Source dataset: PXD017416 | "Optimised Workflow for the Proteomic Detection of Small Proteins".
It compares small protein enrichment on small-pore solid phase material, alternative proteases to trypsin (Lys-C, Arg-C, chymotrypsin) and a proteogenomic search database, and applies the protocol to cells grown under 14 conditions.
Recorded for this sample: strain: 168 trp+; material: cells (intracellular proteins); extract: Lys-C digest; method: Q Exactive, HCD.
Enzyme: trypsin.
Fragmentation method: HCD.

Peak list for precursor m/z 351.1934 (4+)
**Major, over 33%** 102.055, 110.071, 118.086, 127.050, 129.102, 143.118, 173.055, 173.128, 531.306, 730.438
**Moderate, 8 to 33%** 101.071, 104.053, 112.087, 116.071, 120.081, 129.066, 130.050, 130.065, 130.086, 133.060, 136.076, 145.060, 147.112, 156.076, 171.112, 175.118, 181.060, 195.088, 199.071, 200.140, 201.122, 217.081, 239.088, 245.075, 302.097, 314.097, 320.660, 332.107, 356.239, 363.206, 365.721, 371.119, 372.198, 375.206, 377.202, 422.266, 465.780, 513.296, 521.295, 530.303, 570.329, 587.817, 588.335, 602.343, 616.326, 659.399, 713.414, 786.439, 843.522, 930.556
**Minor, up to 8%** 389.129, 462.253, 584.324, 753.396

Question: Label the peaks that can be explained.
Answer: imm(E) at 102.06, imm(M) at 104.05, imm(R-NH3) at 112.09, y(1)-H2O at 129.10, y(1)-NH3 at 130.09, a(2) at 143.12, y(1) at 147.11, b(2) at 171.11, a(3) at 200.14, int GDE at 302.10, int DES-H2O at 314.10, int DES at 332.11, int AKR at 356.24, y(6)++ at 365.72, y(3) at 375.21, int GDES at 389.13, y(7)++ at 422.27, y(8)++ at 465.78, y(4)-H2O at 513.30, y(9)-H2O++ at 521.30, y(9)++ at 530.30, y(4) at 531.31, y(10)++ at 587.82, y(11)++ at 616.33, y(5) at 659.40, y(6)-NH3 at 713.41, y(6) at 730.44, y(7) at 843.52, y(8) at 930.56

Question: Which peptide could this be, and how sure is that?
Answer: VAGDESIAKRPMK
How sure: 0.99

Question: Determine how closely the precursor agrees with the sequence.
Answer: That is an error of -0.1 ppm, since the calculated m/z is 351.1934.

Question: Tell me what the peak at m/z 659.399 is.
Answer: m/z: 659.399 | Ion: y(5) | Description: the last 5 residues (KRPMK), charge 1+

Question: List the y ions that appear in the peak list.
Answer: y1, y3, y4, y5, y6, y7, y8, y9, y10 and y11.